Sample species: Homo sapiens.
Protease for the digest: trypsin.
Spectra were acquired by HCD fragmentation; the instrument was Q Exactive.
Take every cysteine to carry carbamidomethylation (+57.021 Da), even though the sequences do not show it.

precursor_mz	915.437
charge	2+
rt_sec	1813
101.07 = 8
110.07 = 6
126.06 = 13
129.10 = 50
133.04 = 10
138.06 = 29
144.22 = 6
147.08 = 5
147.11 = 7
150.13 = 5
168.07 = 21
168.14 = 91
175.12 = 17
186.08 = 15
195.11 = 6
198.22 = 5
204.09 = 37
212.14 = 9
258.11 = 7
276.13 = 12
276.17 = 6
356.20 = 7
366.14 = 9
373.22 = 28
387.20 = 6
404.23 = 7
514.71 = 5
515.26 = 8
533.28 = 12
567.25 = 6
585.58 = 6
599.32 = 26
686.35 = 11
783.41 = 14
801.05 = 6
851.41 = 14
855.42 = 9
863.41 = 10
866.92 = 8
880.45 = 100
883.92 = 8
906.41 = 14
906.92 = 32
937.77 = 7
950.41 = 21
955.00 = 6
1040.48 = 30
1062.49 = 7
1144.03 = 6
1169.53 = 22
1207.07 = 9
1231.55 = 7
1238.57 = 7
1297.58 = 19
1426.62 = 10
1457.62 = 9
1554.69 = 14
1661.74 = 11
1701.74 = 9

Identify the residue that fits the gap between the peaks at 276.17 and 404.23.
Spacing 128.06 -> glutamine (Q), residue mass 128.06.

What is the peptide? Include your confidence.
{"KFQEQECPPSPEPTR": "99%"}

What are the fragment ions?
101.07 → imm. Q
133.04 → imm. C(cam)
175.12 → y1
195.11 → internal PP
258.11 → internal QE
276.13 → internal FQ
276.17 → b2
356.20 → y3-NH3
373.22 → y3
387.20 → b3-NH3
404.23 → b3
515.26 → b4-H2O
533.28 → b4
599.32 → y5
686.35 → y6
783.41 → y7
863.41 → y8-NH3
880.45 → y8
906.41 → p-H2O^2
906.92 → p-NH3^2
950.41 → b7
1040.48 → y9
1169.53 → y10
1231.55 → b10
1297.58 → y11
1426.62 → y12
1457.62 → b12
1554.69 → b13
1701.74 → y14

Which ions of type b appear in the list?
b2, b3, b4, b7, b10, b12 and b13.

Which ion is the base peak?
The peak at m/z 880.45 comes from y8, that is, the last 8 residues (PPSPEPTR), charge 1+.

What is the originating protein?
Ras-related protein R-Ras2 (RRAS2, P62070), residues 177 to 191.